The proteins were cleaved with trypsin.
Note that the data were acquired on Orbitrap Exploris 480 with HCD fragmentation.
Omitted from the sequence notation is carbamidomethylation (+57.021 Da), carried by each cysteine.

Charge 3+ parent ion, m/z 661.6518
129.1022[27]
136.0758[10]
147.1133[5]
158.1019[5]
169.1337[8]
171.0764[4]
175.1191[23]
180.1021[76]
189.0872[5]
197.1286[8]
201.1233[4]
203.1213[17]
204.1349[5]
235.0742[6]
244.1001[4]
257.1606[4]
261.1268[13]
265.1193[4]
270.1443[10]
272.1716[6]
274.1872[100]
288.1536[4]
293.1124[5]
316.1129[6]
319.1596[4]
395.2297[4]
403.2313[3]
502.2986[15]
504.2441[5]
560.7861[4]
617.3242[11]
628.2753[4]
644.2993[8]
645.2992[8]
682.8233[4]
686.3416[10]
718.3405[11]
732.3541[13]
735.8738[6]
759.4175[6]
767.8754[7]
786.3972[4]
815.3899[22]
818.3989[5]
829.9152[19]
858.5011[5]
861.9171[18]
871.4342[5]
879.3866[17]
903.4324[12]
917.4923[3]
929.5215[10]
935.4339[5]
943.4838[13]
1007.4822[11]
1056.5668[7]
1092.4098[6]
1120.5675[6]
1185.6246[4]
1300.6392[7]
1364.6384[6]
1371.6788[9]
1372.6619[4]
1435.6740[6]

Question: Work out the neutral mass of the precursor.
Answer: The m/z less the proton mass (1.00728), all multiplied by 3, is 1981.934 Da.

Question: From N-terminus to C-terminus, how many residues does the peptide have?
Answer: It contains 17 residues.

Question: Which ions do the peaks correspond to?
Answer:
y1 +R 175.1191
y2 +V 274.1872
y3 +E 403.2313
y4 +V 502.2986
y5 +D 617.3242
y6 +D 732.3541
y7 +M[Oxidation] 879.3866
y8 +K 1007.4822
y8²⁺ 504.2441
y9 +L 1120.5675
y9²⁺ 560.7861
y11 +DE 1364.6384
y11²⁺ 682.8233
y12 +A 1435.6740
y12²⁺ 718.3405
y13²⁺ +V 767.8754
y14²⁺ +T 818.3989
y15²⁺ +S 861.9171
y16²⁺ +M[Oxidation] 935.4339
b2 +IM[Oxidation] 261.1268
y2-NH3 257.1606
y7-CH4SO 815.3899
y8-CH4SO 943.4838
y9-CH4SO 1056.5668
y11-CH4SO 1300.6392
y12-CH4SO 1371.6788
y12-CH4SO²⁺ 686.3416
y13-CH4SO²⁺ 735.8738
y14-CH4SO²⁺ 786.3972
y15-CH4SO²⁺ 829.9152
y16-CH4SO²⁺ 903.4324
b2-CH4SO 197.1286
ST-H2O internal 171.0764
ST internal 189.0872
TV internal 201.1233
M[Oxidation]S internal 235.0742
STV-H2O internal 270.1443
STV internal 288.1536
ADE internal 316.1129

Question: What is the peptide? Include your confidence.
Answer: IM[Oxidation]STVADELKM[Oxidation]DDVEVR
Probability correct: 0.99

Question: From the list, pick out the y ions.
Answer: y1, y2, y3, y4, y5, y6, y7, y8, y9, y11, y12, y13, y14, y15 and y16.

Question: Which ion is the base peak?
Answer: That's y2 at m/z 274.1872, in other words the last 2 residues (VR), charge 1+.